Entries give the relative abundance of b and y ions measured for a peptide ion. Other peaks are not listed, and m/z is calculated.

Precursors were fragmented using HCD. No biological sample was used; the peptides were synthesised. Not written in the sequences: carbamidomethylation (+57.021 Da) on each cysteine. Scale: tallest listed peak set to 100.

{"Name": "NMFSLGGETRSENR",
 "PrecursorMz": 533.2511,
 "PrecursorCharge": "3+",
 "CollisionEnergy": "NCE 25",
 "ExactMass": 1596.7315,
 "peak_list": [[246.09, 10, "b2"], [289.16, 2, "y2"], [381.70, 2, "y6^2"], [393.16, 6, "b3"], [474.73, 2, "y8^2"], [503.24, 23, "y9^2"], [559.78, 11, "y10^2"], [603.30, 47, "y11^2"], [676.83, 100, "y12^2"], [742.35, 3, "y13^2"]]}

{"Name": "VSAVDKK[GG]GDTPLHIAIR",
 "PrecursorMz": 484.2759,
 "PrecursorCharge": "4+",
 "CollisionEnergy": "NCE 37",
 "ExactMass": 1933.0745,
 "peak_list": [[175.12, 31, "y1"], [187.11, 20, "b2"], [258.14, 7, "b3"], [288.20, 12, "y2"], [305.20, 56, "y5^2"], [359.24, 62, "y3"], [361.74, 7, "y6^2"], [410.26, 29, "y7^2"], [460.79, 33, "y8^2"], [472.32, 97, "y4"], [488.29, 4, "y12^3"], [518.30, 4, "y9^2"], [526.63, 5, "y13^3"], [546.81, 18, "y10^2"], [559.65, 8, "y14^3"], [583.33, 7, "y15^3"], [609.38, 100, "y5"], [667.88, 16, "y11^2"], [722.47, 33, "y6"], [731.93, 11, "y12^2"], [789.44, 13, "y13^2"], [819.52, 52, "y7"], [920.57, 16, "y8"], [1035.59, 7, "y9"], [1092.62, 31, "y10"], [1334.75, 4, "y11"]]}

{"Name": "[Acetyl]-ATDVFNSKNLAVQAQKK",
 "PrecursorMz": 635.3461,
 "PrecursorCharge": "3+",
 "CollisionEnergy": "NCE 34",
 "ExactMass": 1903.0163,
 "peak_list": [[147.11, 21, "y1"], [215.10, 23, "b2"], [275.21, 29, "y2"], [330.13, 57, "b3"], [351.22, 8, "y6^2"], [386.74, 6, "y7^2"], [403.27, 14, "y3"], [429.20, 28, "b4"], [474.30, 39, "y4"], [566.79, 4, "b10^2"], [576.27, 7, "b5"], [602.36, 39, "y5"], [607.86, 20, "y11^2"], [664.89, 36, "y12^2"], [701.43, 56, "y6"], [738.42, 100, "y13^2"], [772.47, 52, "y7"], [777.34, 9, "b7"], [787.95, 35, "y14^2"], [845.47, 34, "y15^2"], [885.55, 14, "y8"], [895.99, 19, "y16^2"], [999.59, 31, "y9"], [1019.48, 22, "b9"], [1127.69, 6, "y10"], [1132.56, 5, "b10"], [1214.72, 7, "y11"], [1328.76, 5, "y12"]]}

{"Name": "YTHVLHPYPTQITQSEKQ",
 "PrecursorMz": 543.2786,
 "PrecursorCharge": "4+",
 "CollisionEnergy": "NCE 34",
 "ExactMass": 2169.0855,
 "peak_list": [[147.08, 55, "y1"], [246.13, 3, "y4^2"], [265.12, 12, "b2"], [275.17, 76, "y2"], [310.16, 9, "y5^2"], [360.68, 8, "y6^2"], [376.20, 16, "b6^2"], [402.18, 35, "b3"], [403.87, 9, "b10^3"], [404.21, 26, "y3"], [417.22, 1, "y7^2"], [424.72, 13, "b7^2"], [491.25, 100, "y4"], [501.25, 31, "b4"], [506.26, 89, "b8^2"], [517.94, 9, "b13^3"], [554.78, 12, "b9^2"], [580.30, 3, "y10^2"], [605.31, 63, "b10^2"], [614.33, 66, "b5"], [619.30, 57, "y5"], [669.34, 80, "b11^2"], [720.35, 78, "y6"], [725.88, 9, "b12^2"], [751.39, 64, "b6"], [833.44, 10, "y7"], [848.44, 9, "b7"], [1011.50, 60, "b8"], [1012.52, 29, "b17^2"], [1209.61, 9, "b10"], [1337.66, 9, "b11"]]}

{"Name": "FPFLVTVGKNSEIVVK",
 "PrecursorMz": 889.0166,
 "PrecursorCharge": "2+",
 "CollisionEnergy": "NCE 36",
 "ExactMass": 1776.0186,
 "peak_list": [[147.11, 28, "y1"], [245.13, 100, "b2"], [246.18, 30, "y2"], [345.25, 12, "y3"], [392.20, 60, "b3"], [458.33, 10, "y4"], [505.28, 36, "b4"], [604.35, 19, "b5"], [674.41, 4, "y6"], [693.42, 3, "y13^2"], [705.40, 3, "b6"], [788.45, 10, "y7"], [804.47, 3, "b7"], [916.55, 8, "y8"], [973.57, 34, "y9"], [1072.64, 16, "y10"], [1173.68, 32, "y11"], [1272.75, 16, "y12"], [1319.70, 8, "b12"], [1385.84, 4, "y13"], [1532.90, 7, "y14"]]}

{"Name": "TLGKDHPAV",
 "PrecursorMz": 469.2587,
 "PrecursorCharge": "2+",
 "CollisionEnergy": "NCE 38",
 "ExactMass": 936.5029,
 "peak_list": [[118.09, 5, "y1"], [189.12, 16, "y2"], [215.14, 30, "b2"], [272.16, 2, "b3"], [286.18, 72, "y3"], [326.67, 5, "b6^2"], [333.68, 1, "y6^2"], [362.19, 8, "y7^2"], [375.20, 4, "b7^2"], [400.26, 3, "b4"], [410.72, 2, "b8^2"], [418.73, 7, "y8^2"], [423.24, 14, "y4"], [515.28, 12, "b5"], [538.26, 13, "y5"], [652.34, 51, "b6"], [666.36, 6, "y6"], [723.38, 100, "y7"], [836.46, 6, "y8"]]}

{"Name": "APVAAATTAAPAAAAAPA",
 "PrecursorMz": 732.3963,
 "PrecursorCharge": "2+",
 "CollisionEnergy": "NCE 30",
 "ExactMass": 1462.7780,
 "peak_list": [[169.10, 38, "b2"], [187.11, 16, "y2"], [258.14, 100, "y3"], [268.17, 3, "b3"], [329.18, 9, "y4"], [339.20, 5, "b4"], [410.24, 7, "b5"], [481.28, 5, "b6"], [582.32, 4, "b7"], [639.35, 3, "y8"], [683.37, 6, "b8"], [710.38, 3, "y9"], [754.41, 11, "b9"], [781.42, 5, "y10"], [825.45, 23, "b10"], [993.54, 5, "b12"], [1064.57, 3, "b13"], [1135.61, 3, "b14"], [1206.65, 3, "b15"]]}

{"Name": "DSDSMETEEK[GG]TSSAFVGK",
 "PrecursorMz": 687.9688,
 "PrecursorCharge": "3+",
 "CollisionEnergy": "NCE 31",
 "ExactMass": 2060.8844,
 "peak_list": [[147.11, 20, "y1"], [203.07, 79, "b2"], [204.13, 97, "y2"], [261.16, 3, "y5^2"], [303.20, 48, "y3"], [318.09, 23, "b3"], [405.13, 27, "b4"], [450.27, 34, "y4"], [519.78, 24, "y9^2"], [521.31, 21, "y5"], [536.17, 4, "b5"], [584.30, 12, "y10^2"], [608.34, 39, "y6"], [648.83, 7, "y11^2"], [665.21, 7, "b6"], [695.37, 73, "y7"], [699.35, 33, "y12^2"], [763.87, 21, "y13^2"], [766.26, 5, "b7"], [796.42, 100, "y8"], [829.39, 40, "y14^2"], [872.91, 21, "y15^2"], [930.42, 27, "y16^2"], [1024.34, 4, "b9"], [1038.56, 26, "y9"], [1167.60, 19, "y10"], [1296.64, 10, "y11"], [1397.69, 12, "y12"]]}